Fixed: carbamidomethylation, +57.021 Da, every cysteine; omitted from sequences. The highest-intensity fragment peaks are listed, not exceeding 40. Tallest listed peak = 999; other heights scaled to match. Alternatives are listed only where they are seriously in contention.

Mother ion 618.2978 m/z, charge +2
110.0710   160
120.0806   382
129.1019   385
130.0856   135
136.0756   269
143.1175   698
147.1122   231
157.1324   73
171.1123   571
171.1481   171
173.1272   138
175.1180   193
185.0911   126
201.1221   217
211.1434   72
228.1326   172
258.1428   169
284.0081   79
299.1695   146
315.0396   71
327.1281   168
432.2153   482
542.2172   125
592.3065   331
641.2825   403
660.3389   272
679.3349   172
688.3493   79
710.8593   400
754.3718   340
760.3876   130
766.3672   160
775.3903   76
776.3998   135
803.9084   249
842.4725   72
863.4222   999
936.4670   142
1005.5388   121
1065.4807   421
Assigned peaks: 147.1122 (y1) | 592.3065 (y5) | 679.3349 (y6) | 766.3672 (y7) | 863.4222 (y8) | 432.2153 (y8²⁺) | 1065.4807 (y10) | 171.1123 (b2) | 258.1428 (b3) | 129.1019 (y1-H2O) | 130.0856 (y1-NH3) | 143.1175 (a2) | 185.0911 (int. PS) | 136.0756 (Imm-Y)
ID: AVSDPSSPQYGK (prob. 99%)
Molecular formula: C53H82N14O20
Theoretical neutral mass: 1234.5830 Da
Precursor error: -1.6 ppm
Intensity explained: 53%
Organism: Homo sapiens
Precursor neutral mass: 1234.581 Da

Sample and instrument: Organism(s): Homo sapiens. Method used for fragmentation: HCD.